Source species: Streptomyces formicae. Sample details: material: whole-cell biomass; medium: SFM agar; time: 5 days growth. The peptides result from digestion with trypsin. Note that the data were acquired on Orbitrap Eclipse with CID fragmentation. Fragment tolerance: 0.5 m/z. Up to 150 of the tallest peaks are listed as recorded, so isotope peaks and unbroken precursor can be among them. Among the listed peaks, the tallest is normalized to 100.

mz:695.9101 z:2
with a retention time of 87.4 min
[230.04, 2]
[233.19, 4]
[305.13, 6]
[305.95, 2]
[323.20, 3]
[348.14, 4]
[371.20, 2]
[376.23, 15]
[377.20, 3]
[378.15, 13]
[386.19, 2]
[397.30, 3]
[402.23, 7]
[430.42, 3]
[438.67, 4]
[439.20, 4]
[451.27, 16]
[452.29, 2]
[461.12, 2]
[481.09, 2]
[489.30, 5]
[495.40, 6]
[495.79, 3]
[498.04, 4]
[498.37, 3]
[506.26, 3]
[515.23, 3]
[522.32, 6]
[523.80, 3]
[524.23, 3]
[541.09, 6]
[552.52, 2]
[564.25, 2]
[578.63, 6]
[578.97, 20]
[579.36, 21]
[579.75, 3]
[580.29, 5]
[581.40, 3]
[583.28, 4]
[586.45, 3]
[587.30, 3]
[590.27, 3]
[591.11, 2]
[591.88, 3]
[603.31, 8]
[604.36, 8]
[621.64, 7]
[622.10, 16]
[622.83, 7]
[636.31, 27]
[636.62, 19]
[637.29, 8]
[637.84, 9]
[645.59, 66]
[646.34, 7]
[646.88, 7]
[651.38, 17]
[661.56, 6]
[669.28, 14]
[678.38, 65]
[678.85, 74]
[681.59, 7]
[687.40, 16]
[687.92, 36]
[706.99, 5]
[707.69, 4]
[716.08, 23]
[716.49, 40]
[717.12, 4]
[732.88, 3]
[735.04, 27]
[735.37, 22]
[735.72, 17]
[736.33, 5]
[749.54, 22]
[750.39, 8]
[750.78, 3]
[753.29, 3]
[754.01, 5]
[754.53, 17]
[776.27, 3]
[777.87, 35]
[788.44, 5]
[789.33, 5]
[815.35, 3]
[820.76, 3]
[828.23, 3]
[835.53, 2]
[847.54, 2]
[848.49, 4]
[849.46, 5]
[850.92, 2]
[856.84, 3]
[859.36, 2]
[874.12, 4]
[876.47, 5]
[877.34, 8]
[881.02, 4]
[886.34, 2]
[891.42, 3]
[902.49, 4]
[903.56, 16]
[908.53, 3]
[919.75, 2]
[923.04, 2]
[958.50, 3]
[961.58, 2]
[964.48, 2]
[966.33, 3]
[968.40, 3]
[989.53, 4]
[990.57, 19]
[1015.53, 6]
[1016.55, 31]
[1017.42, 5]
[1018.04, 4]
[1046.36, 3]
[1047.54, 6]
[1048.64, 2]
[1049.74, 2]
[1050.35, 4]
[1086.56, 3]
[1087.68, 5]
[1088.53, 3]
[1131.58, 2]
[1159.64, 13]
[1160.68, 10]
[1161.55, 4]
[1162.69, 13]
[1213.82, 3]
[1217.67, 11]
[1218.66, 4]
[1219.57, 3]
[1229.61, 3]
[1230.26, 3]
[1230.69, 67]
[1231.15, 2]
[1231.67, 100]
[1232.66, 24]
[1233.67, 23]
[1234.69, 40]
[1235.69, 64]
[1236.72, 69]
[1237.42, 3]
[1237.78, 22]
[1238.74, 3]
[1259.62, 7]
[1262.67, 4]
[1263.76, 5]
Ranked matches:
- (tmtpro)-ALNSWLGLGR, high, 90%
Modified residues: a TMTpro tag on the N-terminus | Monoisotopic mass: 1389.8053 Da | Intensity explained: 6% | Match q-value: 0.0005 | Order taken from the database: S4-W5, G7-L8, G9-R10
Assignments: 402.23 is y4, 788.44 is y7, 902.49 is y8, 1015.53 is y9, 376.23 is b1, 489.30 is b2, 603.31 is b3, 876.47 is b5, 989.53 is b6, 1159.64 is b8, 586.45 is b3-NH3, 377.20 is b1 iso1, 1160.68 is b8 iso1